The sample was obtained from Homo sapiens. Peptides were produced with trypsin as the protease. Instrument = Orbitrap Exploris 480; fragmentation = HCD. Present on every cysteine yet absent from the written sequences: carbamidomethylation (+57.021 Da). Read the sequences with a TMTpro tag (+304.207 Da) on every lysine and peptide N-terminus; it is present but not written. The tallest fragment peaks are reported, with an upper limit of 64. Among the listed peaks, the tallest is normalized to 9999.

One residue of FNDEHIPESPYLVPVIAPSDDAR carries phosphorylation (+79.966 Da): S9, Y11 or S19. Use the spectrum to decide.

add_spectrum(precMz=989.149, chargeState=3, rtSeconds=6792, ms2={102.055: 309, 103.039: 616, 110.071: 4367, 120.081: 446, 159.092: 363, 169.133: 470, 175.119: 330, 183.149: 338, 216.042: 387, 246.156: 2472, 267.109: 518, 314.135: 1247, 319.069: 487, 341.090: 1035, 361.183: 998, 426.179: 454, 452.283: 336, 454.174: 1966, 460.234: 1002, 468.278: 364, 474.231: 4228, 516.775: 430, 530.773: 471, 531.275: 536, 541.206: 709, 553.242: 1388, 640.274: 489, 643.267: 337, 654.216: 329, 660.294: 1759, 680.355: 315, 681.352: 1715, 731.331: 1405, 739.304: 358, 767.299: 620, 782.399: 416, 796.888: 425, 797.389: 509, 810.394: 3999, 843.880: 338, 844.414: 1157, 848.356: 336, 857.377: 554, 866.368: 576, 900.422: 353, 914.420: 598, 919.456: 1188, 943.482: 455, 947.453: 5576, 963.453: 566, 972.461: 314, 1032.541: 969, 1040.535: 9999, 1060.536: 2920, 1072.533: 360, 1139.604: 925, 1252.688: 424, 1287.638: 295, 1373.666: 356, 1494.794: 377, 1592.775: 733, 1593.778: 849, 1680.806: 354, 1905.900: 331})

Y11, not S9, is consistent with y14^2 at 796.888, b9 at 1373.666 and y14 at 1592.775. What is seen for y6 at 660.294, y7 at 731.331 and y10 at 1040.535 fits Y11 and does not fit S19. The position is Y11, as in FNDEHIPESPY(+79.97)LVPVIAPSDDAR.

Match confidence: 99%
Peaks accounted for:
102.055 → immonium E
110.071 → immonium H
120.081 → immonium F
175.119 → y1
216.042 → immonium Y(ph)
246.156 → y2
267.109 → int(EH)
314.135 → int(PES)
341.090 → int(PY(+79.97))
361.183 → y3
452.283 → b1
454.174 → int(PY(+79.97)L)
474.231 → b5^2
530.773 → b6^2
531.275 → b6^2 iso1
541.206 → int(SPY(+79.97)L)
553.242 → int(PY(+79.97)LV)
643.267 → y6-17
654.216 → int(PESPY(+79.97))
660.294 → y6
681.352 → b3
731.331 → y7
767.299 → int(PESPY(+79.97)L)
782.399 → a4
796.888 → y14^2
797.389 → y14^2 iso1
810.394 → b4
844.414 → y8
857.377 → b11^2
919.456 → a5
943.482 → y9
947.453 → b5
963.453 → b13^2
1032.541 → a6
1040.535 → y10
1060.536 → b6
1139.604 → y11
1252.688 → y12
1373.666 → b9
1592.775 → y14
1593.778 → y14 iso1
1905.900 → y17